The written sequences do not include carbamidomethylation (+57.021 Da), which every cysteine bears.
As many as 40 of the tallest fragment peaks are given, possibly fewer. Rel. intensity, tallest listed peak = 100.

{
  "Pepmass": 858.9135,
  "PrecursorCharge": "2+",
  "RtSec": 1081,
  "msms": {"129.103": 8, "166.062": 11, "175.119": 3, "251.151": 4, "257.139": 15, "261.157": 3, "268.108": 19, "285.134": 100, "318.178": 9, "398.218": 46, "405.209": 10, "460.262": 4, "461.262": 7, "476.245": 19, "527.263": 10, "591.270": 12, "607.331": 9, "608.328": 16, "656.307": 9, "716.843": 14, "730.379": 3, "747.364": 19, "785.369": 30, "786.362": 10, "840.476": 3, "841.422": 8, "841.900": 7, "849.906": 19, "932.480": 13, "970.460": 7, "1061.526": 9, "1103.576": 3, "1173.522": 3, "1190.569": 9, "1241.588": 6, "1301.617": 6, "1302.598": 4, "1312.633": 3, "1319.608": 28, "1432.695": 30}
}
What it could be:
- FHIEEEGKGVDASGNK, probability 99%
PTMs: none | Theoretical neutral mass: 1715.8115 Da | Matched intensity: 81% | Backbone bonds with an ion: 12 of 15 | Species: Psylliodes chrysocephalus | Observed mass: 1715.812 Da | Residues the ladder does not order: G7-K8, G9-V10, N15-K16
Fragment ions: {"y1-H2O+": 129.103, "HI internal": 251.151, "a2+": 257.139, "y2+": 261.157, "b2+": 285.134, "y3+": 318.178, "b3+": 398.218, "y4+": 405.209, "y5+": 476.245, "b4+": 527.263, "y6+": 591.270, "b5+": 656.307, "y14++": 716.843, "y8+": 747.364, "y15++": 785.369, "precursor-H2O++": 849.906, "y10+": 932.480, "b8+": 970.460, "y11+": 1061.526, "y12-NH3+": 1173.522, "y12+": 1190.569, "b11+": 1241.588, "y13-H2O+": 1301.617, "y13-NH3+": 1302.598, "b12+": 1312.633, "y13+": 1319.608, "y14+": 1432.695}

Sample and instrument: The sample was prepared from Psylliodes chrysocephalus. Sample details: material: whole body, adult females (pool of 4). Cleaved with trypsin. For these measurements the instrument was Q Exactive and fragmentation was done by HCD.